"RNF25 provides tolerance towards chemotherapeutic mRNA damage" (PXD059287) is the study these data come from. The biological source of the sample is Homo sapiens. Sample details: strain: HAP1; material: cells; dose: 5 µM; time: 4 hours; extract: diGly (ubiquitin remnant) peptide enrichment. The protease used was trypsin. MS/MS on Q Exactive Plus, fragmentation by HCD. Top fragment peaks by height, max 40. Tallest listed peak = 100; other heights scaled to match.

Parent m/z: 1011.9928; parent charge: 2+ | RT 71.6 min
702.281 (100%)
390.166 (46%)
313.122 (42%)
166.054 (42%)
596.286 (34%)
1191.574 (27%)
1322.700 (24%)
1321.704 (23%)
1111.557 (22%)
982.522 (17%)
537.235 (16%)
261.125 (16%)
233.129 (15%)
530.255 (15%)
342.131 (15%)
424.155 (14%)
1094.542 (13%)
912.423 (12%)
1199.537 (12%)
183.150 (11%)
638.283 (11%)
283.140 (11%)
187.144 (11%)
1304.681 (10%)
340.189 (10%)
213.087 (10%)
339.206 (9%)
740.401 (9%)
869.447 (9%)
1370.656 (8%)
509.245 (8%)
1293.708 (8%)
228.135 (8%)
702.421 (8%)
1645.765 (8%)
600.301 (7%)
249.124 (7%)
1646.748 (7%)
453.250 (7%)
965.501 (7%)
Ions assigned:
y1 +M(+15.99)	166.05
y2 +F	313.12
y5 +PYE	702.28
y7 +PI	912.42
b5	530.26
b8 +PEL	869.45
b9 +L	982.52
b10 +E	1111.56
b12 +PI	1321.70
y2-CH4SO	249.12
y3-H2O	424.16
y5-CH4SO	638.28
b9-NH3	965.50
b10-NH3	1094.54
b12-NH3	1304.68
a12	1293.71
int(PY-CO)	233.13
int(PY)	261.13
int(PEL)	340.19
int(PYE)	390.17
int(PYEF)	537.24
int(PIPYE)	600.30
b12 M+1	1322.70
Best hit: TNGKEPELLEPIPYEFM(+15.99) - 0.90
Mods: oxidation on M17 | Elemental formula: C92H139N19O30S | Precursor mass error: +2.7 ppm | Matched intensity: 71% | Cleavages seen: 7 of 16 | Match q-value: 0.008 | Observed mass: 2021.971 Da | Termini: one end was not made by the enzyme | Order not shown by the fragments: T1-E5, P6-L8, P11-I12, P13-E15